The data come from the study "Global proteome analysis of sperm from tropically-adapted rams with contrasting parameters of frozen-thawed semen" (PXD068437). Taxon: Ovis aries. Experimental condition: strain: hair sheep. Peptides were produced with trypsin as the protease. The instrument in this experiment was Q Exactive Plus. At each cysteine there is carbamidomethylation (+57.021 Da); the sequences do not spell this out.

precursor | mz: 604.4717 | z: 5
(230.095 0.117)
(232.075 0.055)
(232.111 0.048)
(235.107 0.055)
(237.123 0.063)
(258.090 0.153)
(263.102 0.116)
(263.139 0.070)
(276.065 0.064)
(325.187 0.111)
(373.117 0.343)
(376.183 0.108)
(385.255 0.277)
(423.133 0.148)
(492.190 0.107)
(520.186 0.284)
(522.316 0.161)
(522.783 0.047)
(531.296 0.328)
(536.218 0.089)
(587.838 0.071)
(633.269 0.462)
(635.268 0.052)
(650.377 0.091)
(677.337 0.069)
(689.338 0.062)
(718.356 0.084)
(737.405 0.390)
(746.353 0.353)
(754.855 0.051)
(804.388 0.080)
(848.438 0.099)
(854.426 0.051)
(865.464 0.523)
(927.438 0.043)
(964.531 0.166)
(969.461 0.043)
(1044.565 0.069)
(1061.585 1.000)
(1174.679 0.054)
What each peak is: y7 (927.438), y11(2+) (689.338), y12(2+) (754.855), y13(2+) (804.388), y16(2+) (969.461), y12-17(2+) (746.353)
Rank 1: NSWQEGDTYACVVMHEALHNHYTQK (0.60); else something else (0.40)